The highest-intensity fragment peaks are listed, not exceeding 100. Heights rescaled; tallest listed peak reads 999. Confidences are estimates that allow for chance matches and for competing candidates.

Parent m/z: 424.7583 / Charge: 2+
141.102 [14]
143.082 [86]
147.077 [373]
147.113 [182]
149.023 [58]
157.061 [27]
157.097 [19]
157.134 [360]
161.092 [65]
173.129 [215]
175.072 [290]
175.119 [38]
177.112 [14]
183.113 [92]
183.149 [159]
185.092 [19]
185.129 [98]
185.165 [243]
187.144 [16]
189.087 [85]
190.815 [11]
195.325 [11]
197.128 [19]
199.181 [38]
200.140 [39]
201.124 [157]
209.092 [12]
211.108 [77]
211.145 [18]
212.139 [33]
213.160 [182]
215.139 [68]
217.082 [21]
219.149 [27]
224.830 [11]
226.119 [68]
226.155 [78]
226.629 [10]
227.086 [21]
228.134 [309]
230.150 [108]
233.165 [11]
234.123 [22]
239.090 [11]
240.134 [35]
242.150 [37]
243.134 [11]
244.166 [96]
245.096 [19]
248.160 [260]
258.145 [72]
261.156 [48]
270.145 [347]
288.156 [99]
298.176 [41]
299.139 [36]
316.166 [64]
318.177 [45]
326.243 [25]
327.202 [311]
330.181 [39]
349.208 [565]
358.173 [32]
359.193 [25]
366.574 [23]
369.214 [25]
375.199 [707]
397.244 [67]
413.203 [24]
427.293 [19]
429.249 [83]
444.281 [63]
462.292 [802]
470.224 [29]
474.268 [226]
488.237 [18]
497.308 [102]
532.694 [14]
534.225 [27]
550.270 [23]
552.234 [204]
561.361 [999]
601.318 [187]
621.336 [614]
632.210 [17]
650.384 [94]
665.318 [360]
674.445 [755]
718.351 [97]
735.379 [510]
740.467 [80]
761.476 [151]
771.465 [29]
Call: SSLVITTK [near certain]
PTMs: none; Calculated mass: 847.5015 Da; Cleavages seen: 7 of 7; Residues whose order the peaks leave open: none
Annotation: 147.077 a2, 147.113 y1, 157.061 b2-H2O, 173.129 int(SL-CO), 175.072 b2, 183.113 int(SL-H2O), 185.165 int(LV-CO), 187.144 int(IT-CO), 197.128 int(IT-H2O), 201.124 int(SL), 213.160 int(LV), 215.139 int(IT), 230.150 y2-H2O, 248.160 y2, 270.145 b3-H2O, 288.156 b3, 326.243 int(LVI), 349.208 y3, 369.214 b4-H2O, 427.293 int(LVIT), 444.281 y4-H2O, 462.292 y4, 561.361 y5, 674.445 y6, 761.476 y7

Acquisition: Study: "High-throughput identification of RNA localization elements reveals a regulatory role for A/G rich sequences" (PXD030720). The sample was obtained from Mus musculus. Recorded for this sample: material: RNA pull-down eluate from differentiated neuronal cell lysate; extract: desthiobiotinylated RNA affinity purification. Proteins were cut into peptides with trypsin. Data were collected on Q Exactive HF. The peak lists were processed by MaxQuant, which moves fragments of known charge to their 1+ m/z.